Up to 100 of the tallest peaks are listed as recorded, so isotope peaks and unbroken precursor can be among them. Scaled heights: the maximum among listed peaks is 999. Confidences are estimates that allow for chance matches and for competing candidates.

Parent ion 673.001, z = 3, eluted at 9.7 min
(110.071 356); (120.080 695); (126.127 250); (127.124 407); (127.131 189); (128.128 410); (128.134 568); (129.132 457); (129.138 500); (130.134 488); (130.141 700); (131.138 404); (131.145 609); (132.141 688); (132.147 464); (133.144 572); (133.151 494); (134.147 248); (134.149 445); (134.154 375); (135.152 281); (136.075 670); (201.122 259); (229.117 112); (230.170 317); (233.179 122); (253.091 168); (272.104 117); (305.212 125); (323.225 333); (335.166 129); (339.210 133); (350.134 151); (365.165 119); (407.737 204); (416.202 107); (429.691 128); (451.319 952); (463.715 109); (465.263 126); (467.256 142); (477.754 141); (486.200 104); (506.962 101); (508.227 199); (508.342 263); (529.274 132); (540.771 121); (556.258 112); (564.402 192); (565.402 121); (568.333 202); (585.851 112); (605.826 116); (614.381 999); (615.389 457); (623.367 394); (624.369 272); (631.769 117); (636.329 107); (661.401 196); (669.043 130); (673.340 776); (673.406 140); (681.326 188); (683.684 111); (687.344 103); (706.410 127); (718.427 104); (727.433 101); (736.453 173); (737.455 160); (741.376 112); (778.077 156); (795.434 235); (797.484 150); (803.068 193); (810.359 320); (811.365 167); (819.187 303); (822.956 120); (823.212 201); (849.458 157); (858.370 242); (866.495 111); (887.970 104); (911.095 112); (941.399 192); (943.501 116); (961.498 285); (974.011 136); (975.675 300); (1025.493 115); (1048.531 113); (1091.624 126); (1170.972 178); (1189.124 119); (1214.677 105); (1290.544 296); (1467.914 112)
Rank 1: DLISHDEMFSDIYK[TMTpro] (very high)
Calculated mass: 2015.9835 Da
Share of listed intensity explained: 55%
Backbone bonds with an ion: 6 of 13
From protein: Translationally-controlled tumor protein (TPT1, P13693)
Protein positions: 6-19
Measured neutral mass: 2015.981 Da
Stretches of unproven order: D1-L2, I3-E7, S10-I12
What each peak is:
mz,ion
451.319,y1+
614.381,y2+
465.263,y5++
229.117,b2+
810.359,b7+
941.399,b8+
201.122,a2+
350.134,int(FSD)
110.071,imm. H
120.080,imm. F
136.075,imm. Y
305.212,cleaved tag
126.127,tag reporter
127.124,tag reporter
127.131,tag reporter
128.128,tag reporter
128.134,tag reporter
129.132,tag reporter
129.138,tag reporter
130.134,tag reporter
130.141,tag reporter
131.138,tag reporter
131.145,tag reporter
132.141,tag reporter
132.147,tag reporter
133.144,tag reporter
133.151,tag reporter
134.147,tag reporter
134.149,tag reporter
134.154,tag reporter
135.152,tag reporter
615.389,y2+ isotope
811.365,b7+ isotope

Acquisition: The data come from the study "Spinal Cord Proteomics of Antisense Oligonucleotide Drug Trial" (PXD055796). The analysed material came from Homo sapiens. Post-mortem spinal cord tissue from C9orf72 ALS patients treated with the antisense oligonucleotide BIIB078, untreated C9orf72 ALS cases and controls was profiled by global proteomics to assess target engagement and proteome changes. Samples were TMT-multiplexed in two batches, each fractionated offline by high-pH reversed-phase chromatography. Conditions of this sample: run type: fraction series; material: spinal cord tissue; extract: high-pH reversed-phase peptide fraction; fraction: 54. Proteins were proteolysed with trypsin. Fragmentation by HCD; spectra measured on Orbitrap Astral.